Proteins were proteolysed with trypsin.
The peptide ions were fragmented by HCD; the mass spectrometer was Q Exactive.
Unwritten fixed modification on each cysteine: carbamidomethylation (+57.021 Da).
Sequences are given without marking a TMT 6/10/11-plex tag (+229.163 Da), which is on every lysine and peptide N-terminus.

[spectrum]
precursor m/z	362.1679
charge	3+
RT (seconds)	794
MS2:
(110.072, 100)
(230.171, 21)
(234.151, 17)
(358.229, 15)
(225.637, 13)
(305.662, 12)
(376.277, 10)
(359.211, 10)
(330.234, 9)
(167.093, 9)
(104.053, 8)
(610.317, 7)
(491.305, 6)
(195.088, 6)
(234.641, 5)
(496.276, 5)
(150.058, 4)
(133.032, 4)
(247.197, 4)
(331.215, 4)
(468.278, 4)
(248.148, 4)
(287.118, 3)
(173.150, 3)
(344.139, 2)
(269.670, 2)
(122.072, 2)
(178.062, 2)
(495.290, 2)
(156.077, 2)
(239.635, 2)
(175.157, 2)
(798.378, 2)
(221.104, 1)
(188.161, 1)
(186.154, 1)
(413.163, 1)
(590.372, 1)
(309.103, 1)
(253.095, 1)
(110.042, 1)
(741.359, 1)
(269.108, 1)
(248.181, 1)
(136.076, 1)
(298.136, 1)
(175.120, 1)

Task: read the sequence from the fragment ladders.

Precursor (3+) at m/z 362.1679: neutral mass 1083.482 Da.

y series, read from the C-terminus, beginning at water plus a proton (19.018):
y1 150.058: +131.040 = M
y2 287.118: +137.060 = H
y3 344.139: +57.021 = G
Interval from the last y ion to the full peptide (MH+): 740.35 = residues left unassigned

The b-ion series, read from the N-terminus, with a start of 1.007 (one proton):
b1 358.229: +357.222 = Q with the terminal +229.16
b2 495.290: +137.061 = H
b3 610.317: +115.027 = D
b4 741.359: +131.042 = M
b5 798.378: +57.019 = G
Interval from the last b ion to the full peptide (MH+ less H2O): 268.10 = a gap that may be H + M (this step gives no order)

This spectrum was matched to QHDMGHM, which has a computed mass of 1083.479 Da.

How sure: very strong, 98%
Interpreted peaks: 110.07 imm. H, 230.17 cleaved tag, 358.23 b1, 305.66 b3^2, 330.23 a1, 167.09 int GH-28, 104.05 imm. M, 610.32 b3, 195.09 int GH, 150.06 y1, 248.15 b2^2, 287.12 y2, 344.14 y3, 495.29 b2, 239.64 b2-17^2, 798.38 b5, 253.10 int HD, 741.36 b4, 269.11 y2-18